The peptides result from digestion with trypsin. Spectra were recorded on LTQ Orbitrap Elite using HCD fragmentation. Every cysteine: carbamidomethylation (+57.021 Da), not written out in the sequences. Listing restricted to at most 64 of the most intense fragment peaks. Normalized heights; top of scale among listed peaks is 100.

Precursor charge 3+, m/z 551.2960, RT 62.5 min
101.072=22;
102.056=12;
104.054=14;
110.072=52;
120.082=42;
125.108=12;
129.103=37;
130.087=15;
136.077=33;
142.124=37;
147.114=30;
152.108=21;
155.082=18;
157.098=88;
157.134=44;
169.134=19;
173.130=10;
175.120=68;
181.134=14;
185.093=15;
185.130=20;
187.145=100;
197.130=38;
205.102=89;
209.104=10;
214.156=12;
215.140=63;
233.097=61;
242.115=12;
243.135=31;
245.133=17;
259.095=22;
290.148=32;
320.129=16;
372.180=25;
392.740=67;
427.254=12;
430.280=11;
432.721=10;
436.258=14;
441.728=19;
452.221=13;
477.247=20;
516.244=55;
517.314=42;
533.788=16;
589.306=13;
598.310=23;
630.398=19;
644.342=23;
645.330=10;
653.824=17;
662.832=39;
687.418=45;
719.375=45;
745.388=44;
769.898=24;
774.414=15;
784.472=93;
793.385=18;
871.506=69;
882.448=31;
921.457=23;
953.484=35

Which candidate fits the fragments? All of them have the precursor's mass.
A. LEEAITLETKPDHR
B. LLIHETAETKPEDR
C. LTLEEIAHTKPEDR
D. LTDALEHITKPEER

Answer: C (LTLEEIAHTKPEDR). Number of matched b and y ions: 6 for A, 6 for B, 15 for C and 4 for D.

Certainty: 99%
Peak annotations: E immonium (102.06) | H immonium (110.07) | y_1 (175.12) | a_2 (187.15) | b_2-H2O (197.13) | b_2 (215.14) | y_2 (290.15) | int. LEE (372.18) | y_7-H2O²⁺ (432.72) | y_7²⁺ (441.73) | y_8²⁺ (477.25) | y_4 (516.24) | y_9²⁺ (533.79) | y_10-H2O²⁺ (589.31) | y_10²⁺ (598.31) | y_5 (644.34) | y_11-H2O²⁺ (653.82) | y_11²⁺ (662.83) | y_12²⁺ (719.38) | y_6 (745.39) | y_13²⁺ (769.90) | y_7 (882.45) | y_8 (953.48)